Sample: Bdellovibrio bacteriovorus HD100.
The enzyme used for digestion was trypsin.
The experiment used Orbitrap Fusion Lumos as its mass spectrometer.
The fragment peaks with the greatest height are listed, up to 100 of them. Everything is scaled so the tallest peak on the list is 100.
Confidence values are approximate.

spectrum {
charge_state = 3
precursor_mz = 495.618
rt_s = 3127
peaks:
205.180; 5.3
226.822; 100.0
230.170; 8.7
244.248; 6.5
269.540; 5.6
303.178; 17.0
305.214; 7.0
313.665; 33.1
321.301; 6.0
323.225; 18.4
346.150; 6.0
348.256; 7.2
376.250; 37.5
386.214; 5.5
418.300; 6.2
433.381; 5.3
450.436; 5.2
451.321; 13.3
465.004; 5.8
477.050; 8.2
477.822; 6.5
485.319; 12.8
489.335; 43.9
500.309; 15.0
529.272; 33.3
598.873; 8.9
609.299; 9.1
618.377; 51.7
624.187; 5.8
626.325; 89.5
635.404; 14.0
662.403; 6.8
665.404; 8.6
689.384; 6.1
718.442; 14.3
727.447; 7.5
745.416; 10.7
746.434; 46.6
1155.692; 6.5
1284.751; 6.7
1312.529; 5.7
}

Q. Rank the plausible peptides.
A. [+304.2071]-ALEQLPPEQR
Confidence in the match: high, 99%

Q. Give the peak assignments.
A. {"303.18": "y2", "305.21": "tag ion", "313.67": "y5++", "348.26": "a1", "376.25": "b1", "489.34": "b2", "529.27": "y4", "609.30": "y5-NH3", "618.38": "b3", "626.33": "y5", "718.44": "a4", "746.43": "b4"}

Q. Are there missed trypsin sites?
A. No missed sites.

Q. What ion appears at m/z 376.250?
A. m/z 376.250 = b1; the first residue (A), charge 1+.